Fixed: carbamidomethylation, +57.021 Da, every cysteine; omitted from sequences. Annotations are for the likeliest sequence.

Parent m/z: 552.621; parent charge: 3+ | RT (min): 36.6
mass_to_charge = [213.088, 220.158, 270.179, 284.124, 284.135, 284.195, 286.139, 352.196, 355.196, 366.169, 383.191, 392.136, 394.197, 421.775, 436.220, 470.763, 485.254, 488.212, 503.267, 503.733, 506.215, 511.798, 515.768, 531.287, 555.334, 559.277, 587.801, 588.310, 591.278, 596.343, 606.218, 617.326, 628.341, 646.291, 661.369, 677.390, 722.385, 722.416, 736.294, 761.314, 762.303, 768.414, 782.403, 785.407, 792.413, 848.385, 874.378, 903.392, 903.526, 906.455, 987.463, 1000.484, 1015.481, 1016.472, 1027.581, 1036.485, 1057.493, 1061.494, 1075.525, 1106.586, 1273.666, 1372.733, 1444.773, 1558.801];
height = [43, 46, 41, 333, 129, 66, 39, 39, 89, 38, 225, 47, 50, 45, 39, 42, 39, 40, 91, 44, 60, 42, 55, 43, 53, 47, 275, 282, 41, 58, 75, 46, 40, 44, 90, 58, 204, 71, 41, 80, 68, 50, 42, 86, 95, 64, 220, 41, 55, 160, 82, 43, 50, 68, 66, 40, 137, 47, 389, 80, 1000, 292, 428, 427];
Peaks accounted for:
503.267 y4
1075.525 y9
587.801 y10^2+
1273.666 y11
1372.733 y12
722.385 y13^2+
1558.801 y14
213.088 b2
284.124 b3
383.191 b4
485.254 y4-H2O
874.378 y7-NH3
987.463 y8-NH3
628.341 y11-H2O^2+
355.196 a4
270.179 internal-AVV
284.195 internal-VAI
286.139 internal-DAV
Assignment: PDAVVVAIICDRGDR (secure)
Modified residues: only the fixed ones
Formula: C69H118N22O23S
Calculated mass: 1654.8461 Da
From protein: Cysteine synthase B (cysM, P16703)
Position in protein: 271-285
Taxon: Escherichia coli
Neutral mass: 1654.841 Da
Order not shown by the fragments: A7-D11, R12-R15

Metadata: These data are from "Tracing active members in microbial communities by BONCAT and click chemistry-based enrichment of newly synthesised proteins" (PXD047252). Organisms in this study: Saccharomyces cerevisiae and Escherichia coli str. K-12 substr. W3110. Peptides were produced with trypsin as the protease. Mass spectrometer: Bruker Daltonics timsTOF series.